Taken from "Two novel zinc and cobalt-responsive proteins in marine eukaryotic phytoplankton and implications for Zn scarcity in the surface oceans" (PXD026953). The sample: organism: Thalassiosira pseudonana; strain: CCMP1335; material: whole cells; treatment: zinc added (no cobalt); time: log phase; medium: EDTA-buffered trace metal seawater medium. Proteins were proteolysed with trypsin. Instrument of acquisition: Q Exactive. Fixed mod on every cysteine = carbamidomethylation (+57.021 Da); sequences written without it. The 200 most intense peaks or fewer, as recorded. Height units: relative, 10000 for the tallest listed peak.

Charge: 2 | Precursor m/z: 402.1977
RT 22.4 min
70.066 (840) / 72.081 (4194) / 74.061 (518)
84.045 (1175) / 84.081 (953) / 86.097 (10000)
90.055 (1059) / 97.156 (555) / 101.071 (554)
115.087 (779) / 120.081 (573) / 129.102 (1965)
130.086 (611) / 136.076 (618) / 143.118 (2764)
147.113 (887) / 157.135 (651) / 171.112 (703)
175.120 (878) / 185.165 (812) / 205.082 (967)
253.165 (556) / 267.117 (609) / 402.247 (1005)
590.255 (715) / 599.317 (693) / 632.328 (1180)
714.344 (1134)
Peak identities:
- 90.055: y1 +A
- 205.082: y2 +D
- 599.317: b5
- 714.344: b6 +D
- 253.165: b2-NH3
- 84.045: E-H2O immonium
- 86.097: L/I immonium
Interpretation: LRAEEDA
Estimated probability: 70%
Neutral mass: 802.381 Da